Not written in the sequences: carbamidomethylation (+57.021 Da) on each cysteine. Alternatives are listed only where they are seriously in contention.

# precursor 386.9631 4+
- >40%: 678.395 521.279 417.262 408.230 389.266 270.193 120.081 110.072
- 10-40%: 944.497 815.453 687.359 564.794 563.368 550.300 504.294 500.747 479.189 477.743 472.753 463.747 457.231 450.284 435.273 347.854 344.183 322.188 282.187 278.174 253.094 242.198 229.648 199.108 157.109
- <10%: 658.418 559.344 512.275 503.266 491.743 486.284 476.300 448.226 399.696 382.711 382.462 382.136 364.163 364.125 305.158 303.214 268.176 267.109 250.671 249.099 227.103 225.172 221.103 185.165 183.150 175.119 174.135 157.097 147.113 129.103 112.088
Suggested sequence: RIFSPEHDIFRK
Confidence: 99%
Modifications: none
Explained intensity: 76%
Bonds covered: 10 of 11
From protein: Long-chain specific acyl-CoA dehydrogenase, mitochondrial (ACADL, P28330)
Taxon: Homo sapiens
Order not shown by the fragments: R1-I2
Peak identities: b3 417.262; immonium F 120.081; y8(2+) 521.279; b2 270.193; y6(2+) 408.230; a3 389.266; immonium H 110.072; y5 678.395; a2 242.198; y6 815.453; y3 450.284; b4 504.294; y4 563.368; y7-H2O(2+) 463.747; y9(2+) 564.794; y8(3+) 347.854; y7(2+) 472.753; HD internal 253.094; PEHD internal 479.189; PE-CO internal 199.108; y7 944.497; y4(2+) 282.187; EH-H2O internal 249.099; b4-H2O 486.284; a4 476.300; PE internal 227.103; EH internal 267.109; y1-H2O 129.103; EHD-H2O internal 364.125; precursor-H2O(4+) 382.462; b8(2+) 491.743; precursor-NH3(4+) 382.711; immonium R-NH3 112.088; y8-H2O(2+) 512.275; y2 303.214; PEH internal 364.163; y1 147.113; EHD internal 382.136

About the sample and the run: Organism of origin: Homo sapiens. Proteins were digested with trypsin. Fragmented using HCD.